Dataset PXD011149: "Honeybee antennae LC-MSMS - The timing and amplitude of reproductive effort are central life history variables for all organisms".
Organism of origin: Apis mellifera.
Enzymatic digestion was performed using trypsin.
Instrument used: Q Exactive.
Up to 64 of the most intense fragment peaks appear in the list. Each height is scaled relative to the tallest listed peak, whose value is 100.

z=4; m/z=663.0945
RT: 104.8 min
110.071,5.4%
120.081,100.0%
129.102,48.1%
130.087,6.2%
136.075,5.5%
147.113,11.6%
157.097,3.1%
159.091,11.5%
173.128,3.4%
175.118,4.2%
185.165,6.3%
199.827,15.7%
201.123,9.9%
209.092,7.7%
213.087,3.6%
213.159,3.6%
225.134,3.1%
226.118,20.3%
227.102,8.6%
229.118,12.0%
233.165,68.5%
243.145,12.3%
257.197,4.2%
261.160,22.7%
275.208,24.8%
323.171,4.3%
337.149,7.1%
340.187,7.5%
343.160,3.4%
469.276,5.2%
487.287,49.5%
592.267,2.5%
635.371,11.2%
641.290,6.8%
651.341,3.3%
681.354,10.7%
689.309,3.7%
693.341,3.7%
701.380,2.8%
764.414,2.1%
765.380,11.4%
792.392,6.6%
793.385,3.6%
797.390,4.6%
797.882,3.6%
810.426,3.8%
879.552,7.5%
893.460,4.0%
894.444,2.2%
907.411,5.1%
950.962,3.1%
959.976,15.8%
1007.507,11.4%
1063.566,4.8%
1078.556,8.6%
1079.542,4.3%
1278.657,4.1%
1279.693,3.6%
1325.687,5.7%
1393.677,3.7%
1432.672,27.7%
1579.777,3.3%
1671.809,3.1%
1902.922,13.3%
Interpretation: FLVENKPELWDSLANKYDPDKK
Match probability: 0.99
Modifications: none; Formula: C122H185N29O37; Theoretical neutral mass: 2648.3486 Da; Error: +0.1 ppm; Matched intensity: 72%; Bonds covered: 12 of 21; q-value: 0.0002; Precursor neutral mass: 2648.349 Da
Fragment annotation:
imm(F)	120.081
y_1-H2O	129.102
y_1-NH3	130.087
imm(Y)	136.075
y_1	147.113
imm(W)	159.091
int(SL-CO)	173.128
int(LV-CO)	185.165
int(SL)	201.123
int(PE-H2O)	209.092
int(DP)	213.087
int(LV)	213.159
int(PE)	227.102
int(VE)	229.118
a_2	233.165
b_2-H2O	243.145
y_2-H2O	257.197
b_2	261.160
y_2	275.208
int(PEL)	340.187
int(VEN)	343.160
y_4-H2O	469.276
y_4	487.287
int(PELWD)	641.290
y_6	765.380
b_20^3	792.392
y_7	893.460
y_16-H2O^2	950.962
y_16^2	959.976
y_8	1007.507
y_9	1078.556
y_11	1278.657
y_12	1393.677
y_13	1579.777